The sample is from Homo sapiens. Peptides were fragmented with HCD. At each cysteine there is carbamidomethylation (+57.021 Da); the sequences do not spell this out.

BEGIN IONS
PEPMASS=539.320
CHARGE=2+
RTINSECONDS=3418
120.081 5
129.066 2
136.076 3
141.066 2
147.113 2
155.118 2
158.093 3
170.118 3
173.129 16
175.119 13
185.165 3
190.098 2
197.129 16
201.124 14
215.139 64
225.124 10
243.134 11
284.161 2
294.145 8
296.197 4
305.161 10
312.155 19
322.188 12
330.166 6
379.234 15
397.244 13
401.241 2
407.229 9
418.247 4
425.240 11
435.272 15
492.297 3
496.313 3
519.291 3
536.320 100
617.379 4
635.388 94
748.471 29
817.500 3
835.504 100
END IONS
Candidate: ELSLVTLFR
Match confidence: secure, 99%
Calculated mass: 1076.6230 Da
Intensity explained: 85%
Cleavages seen: 7 of 8
Source protein: Tumor necrosis factor ligand superfamily member 13B (TNFSF13B, Q9Y275)
Protein positions: 223-231
Protein's organism: Homo sapiens
Precursor neutral mass: 1076.625 Da
Residues the ladder does not order: E1-L2
Fragment assignments: 835.504 [y7], 536.320 [y4], 635.388 [y5], 215.139 [a2], 748.471 [y6], 312.155 [b3-H2O], 173.129 [internal-LS-CO], 435.272 [y3], 201.124 [internal-LS], 175.119 [y1], 322.188 [y2], 243.134 [b2], 425.240 [b4-H2O], 305.161 [y2-NH3], 225.124 [b2-H2O], 330.166 [b3], 120.081 [imm. F], 617.379 [y5-H2O], 519.291 [y4-NH3], 817.500 [y7-H2O], 158.093 [y1-NH3], 401.241 [internal-SLVT]